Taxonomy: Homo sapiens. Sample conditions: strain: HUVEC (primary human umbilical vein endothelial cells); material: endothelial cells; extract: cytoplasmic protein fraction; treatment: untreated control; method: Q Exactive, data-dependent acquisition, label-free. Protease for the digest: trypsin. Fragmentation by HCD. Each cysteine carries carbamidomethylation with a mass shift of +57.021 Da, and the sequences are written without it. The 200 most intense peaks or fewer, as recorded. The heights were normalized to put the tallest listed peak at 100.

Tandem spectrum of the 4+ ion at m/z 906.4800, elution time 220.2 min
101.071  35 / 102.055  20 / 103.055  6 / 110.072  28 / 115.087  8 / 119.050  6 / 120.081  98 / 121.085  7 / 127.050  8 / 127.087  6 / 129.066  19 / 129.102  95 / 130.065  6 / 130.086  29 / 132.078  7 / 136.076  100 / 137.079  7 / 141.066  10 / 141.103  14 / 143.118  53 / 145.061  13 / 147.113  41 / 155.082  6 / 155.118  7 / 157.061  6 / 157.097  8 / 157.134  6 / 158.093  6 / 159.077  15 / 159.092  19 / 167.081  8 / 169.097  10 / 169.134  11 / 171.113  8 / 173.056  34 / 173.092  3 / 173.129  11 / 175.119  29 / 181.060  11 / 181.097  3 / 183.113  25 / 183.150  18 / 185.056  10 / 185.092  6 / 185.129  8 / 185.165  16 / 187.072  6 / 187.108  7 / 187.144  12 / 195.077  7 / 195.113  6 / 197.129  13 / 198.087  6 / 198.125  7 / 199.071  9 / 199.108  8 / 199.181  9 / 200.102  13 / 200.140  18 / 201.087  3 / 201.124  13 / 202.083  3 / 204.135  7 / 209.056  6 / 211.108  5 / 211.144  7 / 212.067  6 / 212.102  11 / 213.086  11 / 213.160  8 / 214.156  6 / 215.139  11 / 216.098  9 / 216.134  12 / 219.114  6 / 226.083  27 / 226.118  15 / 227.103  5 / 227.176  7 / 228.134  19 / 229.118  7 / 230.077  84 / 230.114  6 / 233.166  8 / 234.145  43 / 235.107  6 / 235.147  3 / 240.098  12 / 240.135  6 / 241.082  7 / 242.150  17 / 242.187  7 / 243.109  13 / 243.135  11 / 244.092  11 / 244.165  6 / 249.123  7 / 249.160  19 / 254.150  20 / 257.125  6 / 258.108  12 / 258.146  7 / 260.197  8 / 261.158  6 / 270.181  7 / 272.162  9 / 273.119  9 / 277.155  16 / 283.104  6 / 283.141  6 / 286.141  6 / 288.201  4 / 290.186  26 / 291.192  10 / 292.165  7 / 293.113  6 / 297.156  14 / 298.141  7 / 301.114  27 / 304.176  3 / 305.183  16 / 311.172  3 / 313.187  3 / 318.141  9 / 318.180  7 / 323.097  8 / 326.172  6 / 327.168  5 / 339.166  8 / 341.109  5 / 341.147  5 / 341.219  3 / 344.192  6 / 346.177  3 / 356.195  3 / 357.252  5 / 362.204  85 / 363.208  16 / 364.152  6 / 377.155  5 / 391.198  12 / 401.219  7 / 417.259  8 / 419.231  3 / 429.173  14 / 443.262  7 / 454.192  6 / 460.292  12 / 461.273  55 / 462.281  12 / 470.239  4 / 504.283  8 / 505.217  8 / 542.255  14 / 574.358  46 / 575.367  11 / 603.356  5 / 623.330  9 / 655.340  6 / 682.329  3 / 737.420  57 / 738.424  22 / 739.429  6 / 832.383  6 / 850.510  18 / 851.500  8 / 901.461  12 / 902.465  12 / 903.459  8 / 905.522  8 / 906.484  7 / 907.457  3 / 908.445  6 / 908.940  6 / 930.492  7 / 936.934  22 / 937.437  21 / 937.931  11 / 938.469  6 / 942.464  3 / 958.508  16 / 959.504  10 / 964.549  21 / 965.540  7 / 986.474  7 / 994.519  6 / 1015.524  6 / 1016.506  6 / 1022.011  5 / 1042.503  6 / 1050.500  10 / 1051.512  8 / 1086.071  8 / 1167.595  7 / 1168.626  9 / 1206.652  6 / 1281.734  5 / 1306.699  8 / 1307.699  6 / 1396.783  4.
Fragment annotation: y1+ at 147.113, y2+ at 234.145, y3+ at 305.183, y4+ at 362.204, y5+ at 461.273, y6+ at 574.358, y7+ at 737.420, y8+ at 850.510, y9+ at 964.549, y11+ at 1206.652, b2+ at 173.056, b3+ at 230.077, b4+ at 301.114, b5+ at 429.173, b6+ at 542.255, b7+ at 655.340, b9+ at 958.508, b12+ at 1281.734, y1-H2O+ at 129.102, y1-NH3+ at 130.086, y2-H2O+ at 216.134, y4-H2O+ at 344.192, y4-NH3++ at 173.092, y5-H2O+ at 443.262, b3-H2O+ at 212.067, b4-H2O+ at 283.104, a2+ at 145.061, a3+ at 202.083, a4+ at 273.119, GA internal at 129.066, AS-H2O internal at 141.066, VG internal at 157.097, AS internal at 159.077, PL-CO internal at 183.150, LV-CO internal at 185.165, TL-CO internal at 187.144, TL-H2O internal at 197.129, GAS-H2O internal at 198.087, LL-CO internal at 199.181, AQ internal at 200.102, LN-CO internal at 200.140, PL internal at 211.144, LV internal at 213.160, QL-CO internal at 214.156, TL internal at 215.139, GAS internal at 216.098, EN-H2O internal at 226.083, LL internal at 227.176, LN internal at 228.134, EQ-CO internal at 230.114, LF-CO internal at 233.166, EQ-H2O internal at 240.098, QL internal at 242.150, NQ internal at 243.109, LE internal at 243.135, EN internal at 244.092, LY-CO internal at 249.160, GAQ internal at 257.125, EQ internal at 258.108, LF internal at 261.158, LVG internal at 270.181, LY internal at 277.155, KY internal at 292.165, YE internal at 293.113, FR internal at 304.176, AQL internal at 313.187, LLN internal at 341.219, QNL internal at 356.195, NLY internal at 391.198, LFR internal at 417.259, NQNL internal at 470.239, NLYL internal at 504.283, immonium Q at 101.071, immonium E at 102.055, immonium F at 120.081, immonium Y at 136.076, immonium F isotope at 121.085, immonium Y isotope at 137.079, y2+ isotope at 235.147, y4+ isotope at 363.208, y5+ isotope at 462.281, y6+ isotope at 575.367, y7+ isotope at 738.424, y7+ 2nd isotope at 739.429, b9+ isotope at 959.504
Suggested sequence: DGGAQLLFRPLLNKYEQETLENQNLYLVGASK at M+1
Confidence: fairly confident, 85%
Not ruled out: anything else (doubtful, 15%)
PTMs: none
Chemical formula: C162H257N43O51
Share of listed intensity explained: 61%
Cleavages seen: 18 of 31
Protein: Anoctamin-10 (ANO10, Q9NW15)
Species: Homo sapiens
Precursor neutral mass: 3621.891 Da (M+1 peak)